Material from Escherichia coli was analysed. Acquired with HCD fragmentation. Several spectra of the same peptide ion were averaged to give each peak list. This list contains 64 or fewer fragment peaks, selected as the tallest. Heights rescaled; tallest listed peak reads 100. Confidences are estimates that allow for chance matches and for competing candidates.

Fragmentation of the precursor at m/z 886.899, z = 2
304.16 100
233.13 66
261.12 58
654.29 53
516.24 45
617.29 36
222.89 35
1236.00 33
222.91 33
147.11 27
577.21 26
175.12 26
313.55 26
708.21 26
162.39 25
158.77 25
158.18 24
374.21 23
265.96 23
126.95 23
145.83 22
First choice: Q[Gln->pyro-Glu]LENWGATC[Carbamidomethyl]ITPDER
ID confidence: fairly high
Modified residues: cyclisation to pyroglutamate on Q1 and carbamidomethylation on C9; Molecular formula: C75H113N21O27S; Calculated monoisotopic mass: 1771.7835 Da; Intensity explained: 35%; Backbone bonds with an ion: 5 of 14; Protein's organism: Escherichia coli
Peak assignments: {"175.12": "y1", "304.16": "y2", "516.24": "y4", "617.29": "y5", "654.29": "b5"}